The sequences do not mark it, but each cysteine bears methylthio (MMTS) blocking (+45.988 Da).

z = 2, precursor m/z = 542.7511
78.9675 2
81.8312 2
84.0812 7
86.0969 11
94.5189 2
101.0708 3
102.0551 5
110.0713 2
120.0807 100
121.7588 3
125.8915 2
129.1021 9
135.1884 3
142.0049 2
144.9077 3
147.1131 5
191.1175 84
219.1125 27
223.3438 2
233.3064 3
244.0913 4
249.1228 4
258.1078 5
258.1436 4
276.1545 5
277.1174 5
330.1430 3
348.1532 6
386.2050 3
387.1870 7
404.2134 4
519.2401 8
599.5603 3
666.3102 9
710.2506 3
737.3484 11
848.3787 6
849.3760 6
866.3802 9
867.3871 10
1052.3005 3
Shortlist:
1. AFEAFDQEK 0.99
Mods: none; Molecular formula: C49H69N11O17; Precursor mass error: +0.3 ppm; Share of listed intensity explained: 86%; Bonds covered: 7 of 8; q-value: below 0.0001; Observed mass: 1083.488 Da; Stretches of unproven order: A1-F2
Ions assigned: 147.1131 -> y1, 276.1545 -> y2, 404.2134 -> y3, 519.2401 -> y4, 666.3102 -> y5, 737.3484 -> y6, 866.3802 -> y7, 219.1125 -> b2, 348.1532 -> b3, 129.1021 -> y1-18, 258.1436 -> y2-18, 386.2050 -> y3-18, 387.1870 -> y3-17, 848.3787 -> y7-18, 849.3760 -> y7-17, 330.1430 -> b3-18, 191.1175 -> a2, 244.0913 -> int DQ, 249.1228 -> int FE-28, 258.1078 -> int QE, 277.1174 -> int FE, 84.0812 -> imm(K-17), 101.0708 -> imm(Q), 102.0551 -> imm(E), 120.0807 -> imm(F)

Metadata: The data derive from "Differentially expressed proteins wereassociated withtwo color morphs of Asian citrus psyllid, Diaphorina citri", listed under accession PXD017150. Species: Diaphorina citri. Whole psyllids cryoground, TCA/acetone precipitation, urea/TEAB resuspension, DTT reduction, MMTS alkylation, trypsin digestion, MCX SPE cleanup; LC-MS/MS on a Q Exactive. Protein digestion was performed with trypsin. MS used: Q Exactive.